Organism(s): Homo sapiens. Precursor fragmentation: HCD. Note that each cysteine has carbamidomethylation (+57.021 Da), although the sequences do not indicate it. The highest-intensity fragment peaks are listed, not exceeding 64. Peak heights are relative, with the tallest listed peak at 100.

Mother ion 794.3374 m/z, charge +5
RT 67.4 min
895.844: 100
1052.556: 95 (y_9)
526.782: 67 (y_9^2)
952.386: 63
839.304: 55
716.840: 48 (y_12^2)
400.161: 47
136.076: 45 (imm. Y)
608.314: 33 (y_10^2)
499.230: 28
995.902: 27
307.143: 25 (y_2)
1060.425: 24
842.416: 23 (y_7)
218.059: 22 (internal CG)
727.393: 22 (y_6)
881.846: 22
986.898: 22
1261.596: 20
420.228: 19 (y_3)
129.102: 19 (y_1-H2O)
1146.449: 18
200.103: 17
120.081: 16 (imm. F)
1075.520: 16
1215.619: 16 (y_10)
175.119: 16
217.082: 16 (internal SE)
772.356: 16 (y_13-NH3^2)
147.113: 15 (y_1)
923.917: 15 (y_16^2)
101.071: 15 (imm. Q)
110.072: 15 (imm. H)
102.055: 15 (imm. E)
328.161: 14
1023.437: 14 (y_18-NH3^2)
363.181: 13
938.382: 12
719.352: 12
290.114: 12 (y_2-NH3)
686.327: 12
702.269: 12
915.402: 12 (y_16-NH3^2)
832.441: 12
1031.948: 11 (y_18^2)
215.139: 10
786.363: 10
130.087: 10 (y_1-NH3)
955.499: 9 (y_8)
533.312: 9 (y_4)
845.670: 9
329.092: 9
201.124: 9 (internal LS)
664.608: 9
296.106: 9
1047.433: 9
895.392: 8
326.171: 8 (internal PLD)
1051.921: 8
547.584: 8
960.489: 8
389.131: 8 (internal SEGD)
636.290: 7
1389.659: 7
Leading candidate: FHVHCYRCEDCGGLLSEGDNQGCYPLDGHILCK at M+1 (80%)
Further peaks fit a co-eluting peptide: AQQWDQLDQLGMR/2 at m/z 794.88, with y_1 175.12, b_2 200.10, b_3 328.16, y_3 363.18, y_6 719.35, y_8 960.49, y_9 1075.52, y_10 1261.60, y_11 1389.66